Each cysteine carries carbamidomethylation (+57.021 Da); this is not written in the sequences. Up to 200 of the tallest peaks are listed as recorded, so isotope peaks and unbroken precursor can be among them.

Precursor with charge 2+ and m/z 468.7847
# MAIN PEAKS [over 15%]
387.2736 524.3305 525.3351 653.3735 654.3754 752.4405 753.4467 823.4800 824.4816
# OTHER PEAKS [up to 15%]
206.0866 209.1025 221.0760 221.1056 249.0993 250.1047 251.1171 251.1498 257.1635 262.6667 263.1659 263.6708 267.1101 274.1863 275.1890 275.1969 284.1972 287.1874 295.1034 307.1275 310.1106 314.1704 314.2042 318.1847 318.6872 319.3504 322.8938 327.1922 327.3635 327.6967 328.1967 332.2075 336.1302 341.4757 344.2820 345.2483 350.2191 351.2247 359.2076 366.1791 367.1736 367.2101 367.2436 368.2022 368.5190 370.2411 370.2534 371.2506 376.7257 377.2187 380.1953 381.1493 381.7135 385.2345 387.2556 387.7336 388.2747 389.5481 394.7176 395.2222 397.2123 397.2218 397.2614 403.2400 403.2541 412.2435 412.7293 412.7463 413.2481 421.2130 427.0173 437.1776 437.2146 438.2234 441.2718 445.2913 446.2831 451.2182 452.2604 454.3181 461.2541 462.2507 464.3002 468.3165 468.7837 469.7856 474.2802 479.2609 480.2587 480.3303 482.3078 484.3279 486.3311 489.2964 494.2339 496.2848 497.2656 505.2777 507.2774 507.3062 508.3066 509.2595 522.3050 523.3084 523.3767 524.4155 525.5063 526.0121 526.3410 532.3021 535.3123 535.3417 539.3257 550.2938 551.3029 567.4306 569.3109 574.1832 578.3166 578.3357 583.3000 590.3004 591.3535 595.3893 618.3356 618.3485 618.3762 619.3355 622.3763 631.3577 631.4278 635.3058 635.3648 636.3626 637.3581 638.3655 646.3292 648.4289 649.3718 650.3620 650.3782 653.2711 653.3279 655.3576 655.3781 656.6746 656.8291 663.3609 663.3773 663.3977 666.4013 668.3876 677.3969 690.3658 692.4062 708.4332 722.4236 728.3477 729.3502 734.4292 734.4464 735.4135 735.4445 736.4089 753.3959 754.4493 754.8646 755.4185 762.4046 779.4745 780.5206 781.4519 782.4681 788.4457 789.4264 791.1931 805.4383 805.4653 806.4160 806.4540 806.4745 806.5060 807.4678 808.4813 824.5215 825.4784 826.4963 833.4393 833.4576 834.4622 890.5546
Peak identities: 249.10 = internal-EH-H2O | 251.15 = internal-HL | 257.16 = y2-NH3 | 262.67 = y4++ | 263.17 = y4++ isotope | 267.11 = internal-EH | 274.19 = y2 | 275.19 = y2 isotope | 284.20 = b3 | 318.18 = y5-H2O++ | 318.69 = y5-H2O++ isotope | 327.19 = y5++ | 327.70 = y5++ isotope | 328.20 = y5++ 2nd isotope | 350.22 = internal-HLV | 351.22 = internal-HLV isotope | 366.18 = internal-VEH | 370.24 = y3-NH3 | 376.73 = y6++ | 380.20 = internal-EHL | 387.27 = y3 | 388.27 = y3 isotope | 403.24 = y7-H2O++ | 412.24 = y7++ | 412.75 = y7++ isotope | 437.21 = internal-AVEH | 468.78 = p++ | 479.26 = internal-VEHL | 507.31 = y4-NH3 | 508.31 = y4-NH3 isotope | 522.31 = a5 | 523.31 = a5 isotope | 524.33 = y4 | 525.34 = y4 isotope | 526.34 = y4 2nd isotope | 550.29 = b5 | 635.36 = y5-H2O | 653.37 = y5 | 654.38 = y5 isotope | 655.38 = y5 2nd isotope | 663.38 = b6 | 734.43 = y6-H2O | 735.41 = y6-NH3 | 752.44 = y6 | 753.45 = y6 isotope | 754.45 = y6 2nd isotope | 805.47 = y7-H2O | 806.45 = y7-NH3 | 806.47 = y7-H2O isotope | 823.48 = y7 | 824.48 = y7 isotope | 825.48 = y7 2nd isotope
Call: IAVEHLVR (high)
Modified residues: none; Elemental formula: C42H73N13O11; Monoisotopic mass: 935.5553 Da; Share of listed intensity explained: 74%; Bonds covered: 6 of 7; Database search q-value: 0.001; Residues the ladder does not order: V7-R8

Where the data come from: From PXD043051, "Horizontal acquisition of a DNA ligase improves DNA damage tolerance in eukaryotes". The origin of the sample is Adineta vaga. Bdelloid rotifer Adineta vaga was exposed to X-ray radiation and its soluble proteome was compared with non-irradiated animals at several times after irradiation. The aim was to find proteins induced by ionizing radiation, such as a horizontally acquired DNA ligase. Recorded for this sample: material: whole animal soluble protein extract. enzyme=trypsin. Instrument = timsTOF Pro.